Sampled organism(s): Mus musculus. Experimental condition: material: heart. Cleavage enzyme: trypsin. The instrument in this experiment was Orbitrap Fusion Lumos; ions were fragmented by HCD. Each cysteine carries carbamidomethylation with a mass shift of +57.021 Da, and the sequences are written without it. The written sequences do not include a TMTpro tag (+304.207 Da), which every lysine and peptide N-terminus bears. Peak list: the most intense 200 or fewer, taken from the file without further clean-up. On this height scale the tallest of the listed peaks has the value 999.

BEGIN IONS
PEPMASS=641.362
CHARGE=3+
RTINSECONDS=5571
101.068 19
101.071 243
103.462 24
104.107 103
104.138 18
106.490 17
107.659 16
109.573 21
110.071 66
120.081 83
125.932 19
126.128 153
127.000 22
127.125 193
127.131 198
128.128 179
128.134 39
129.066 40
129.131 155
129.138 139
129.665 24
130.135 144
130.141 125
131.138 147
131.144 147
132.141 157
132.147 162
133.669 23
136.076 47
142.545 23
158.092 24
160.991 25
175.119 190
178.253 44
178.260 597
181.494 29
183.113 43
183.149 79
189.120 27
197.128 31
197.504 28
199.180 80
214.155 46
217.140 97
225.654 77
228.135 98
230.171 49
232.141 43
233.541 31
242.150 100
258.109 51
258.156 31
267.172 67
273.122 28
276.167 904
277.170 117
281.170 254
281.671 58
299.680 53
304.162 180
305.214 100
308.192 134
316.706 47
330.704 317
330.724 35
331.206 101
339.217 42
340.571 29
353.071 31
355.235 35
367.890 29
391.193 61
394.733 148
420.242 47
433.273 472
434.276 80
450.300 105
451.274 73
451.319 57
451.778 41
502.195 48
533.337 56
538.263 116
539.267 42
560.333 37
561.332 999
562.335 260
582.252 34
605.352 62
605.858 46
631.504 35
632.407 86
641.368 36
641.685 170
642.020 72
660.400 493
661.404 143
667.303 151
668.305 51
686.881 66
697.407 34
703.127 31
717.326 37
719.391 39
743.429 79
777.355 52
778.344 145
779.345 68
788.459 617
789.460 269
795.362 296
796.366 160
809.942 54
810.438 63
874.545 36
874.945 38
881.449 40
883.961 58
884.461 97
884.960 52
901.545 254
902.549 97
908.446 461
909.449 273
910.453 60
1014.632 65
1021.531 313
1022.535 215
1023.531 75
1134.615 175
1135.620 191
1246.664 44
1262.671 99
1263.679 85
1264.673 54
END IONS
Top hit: QQVQILLQEFDTR 99%
Modifications: only the fixed ones
Monoisotopic mass: 1921.0594 Da
Bonds covered: 12 of 12
From protein: Dystonin (Dst, Q91ZU6)
Order not shown by the fragments: none
Identified fragments:
101.071	Imm-Q
120.081	Imm-F
126.128	tag reporter
127.125	tag reporter
127.131	tag reporter
128.128	tag reporter
128.134	tag reporter
129.131	tag reporter
129.138	tag reporter
130.135	tag reporter
130.141	tag reporter
131.138	tag reporter
131.144	tag reporter
132.141	tag reporter
132.147	tag reporter
158.092	y1-NH3
175.119	y1
214.155	QI-CO internal
228.135	QV internal
242.150	QI internal
258.109	QE internal
258.156	y2-H2O
276.167	y2
277.170	y2 M+1
305.214	whole tag
355.235	QIL internal
391.193	y3
433.273	b1
434.276	b1 M+1
533.337	a2
538.263	y4
539.267	y4 M+1
561.332	b2
562.335	b2 M+1
632.407	a3
660.400	b3
661.404	b3 M+1
667.303	y5
668.305	y5 M+1
777.355	y6-H2O
778.344	y6-NH3
779.345	y6-NH3 M+1
788.459	b4
789.460	b4 M+1
795.362	y6
796.366	y6 M+1
901.545	b5
902.549	b5 M+1
908.446	y7
909.449	y7 M+1
910.453	y7 M+2
1014.632	b6
1021.531	y8
1022.535	y8 M+1
1023.531	y8 M+2
1134.615	y9
1135.620	y9 M+1
1262.671	y10
1263.679	y10 M+1
1264.673	y10 M+2